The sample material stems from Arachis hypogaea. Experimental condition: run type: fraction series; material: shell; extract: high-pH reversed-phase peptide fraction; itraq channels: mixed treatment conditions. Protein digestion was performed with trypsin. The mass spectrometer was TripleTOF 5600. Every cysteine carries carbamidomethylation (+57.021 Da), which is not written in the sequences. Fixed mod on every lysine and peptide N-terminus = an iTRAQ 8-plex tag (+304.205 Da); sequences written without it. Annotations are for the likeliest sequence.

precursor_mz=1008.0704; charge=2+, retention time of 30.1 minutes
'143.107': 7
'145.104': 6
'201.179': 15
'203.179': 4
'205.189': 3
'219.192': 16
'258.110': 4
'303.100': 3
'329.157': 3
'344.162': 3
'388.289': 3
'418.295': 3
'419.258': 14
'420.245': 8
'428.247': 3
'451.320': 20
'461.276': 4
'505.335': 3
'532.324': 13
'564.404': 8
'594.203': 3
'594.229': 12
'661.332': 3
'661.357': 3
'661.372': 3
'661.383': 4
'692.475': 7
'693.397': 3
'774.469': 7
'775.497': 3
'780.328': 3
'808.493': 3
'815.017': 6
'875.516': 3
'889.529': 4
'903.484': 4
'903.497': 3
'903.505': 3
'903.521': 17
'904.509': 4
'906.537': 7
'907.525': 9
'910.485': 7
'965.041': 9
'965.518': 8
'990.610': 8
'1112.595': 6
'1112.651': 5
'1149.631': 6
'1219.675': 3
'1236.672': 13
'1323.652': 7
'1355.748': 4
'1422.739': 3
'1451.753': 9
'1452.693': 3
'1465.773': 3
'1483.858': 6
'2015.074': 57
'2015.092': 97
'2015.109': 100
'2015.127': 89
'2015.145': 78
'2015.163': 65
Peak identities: {"y1 +K": 451.320, "y2 +I": 564.404, "b1 +N": 419.258, "b3 +IE": 661.383, "b4 +L": 774.469, "b5 +E": 903.505, "b10": 1451.753, "y10-H2O": 1465.773, "a5": 875.516, "precursor": 2015.127}
Top hit: NIELEGSFEQIK
Confidence: fairly confident
Other contenders: none close
Theoretical neutral mass: 2014.1196 Da
Bond coverage: 6 of 11
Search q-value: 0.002
Order not shown by the fragments: I2-E3, G6-Q10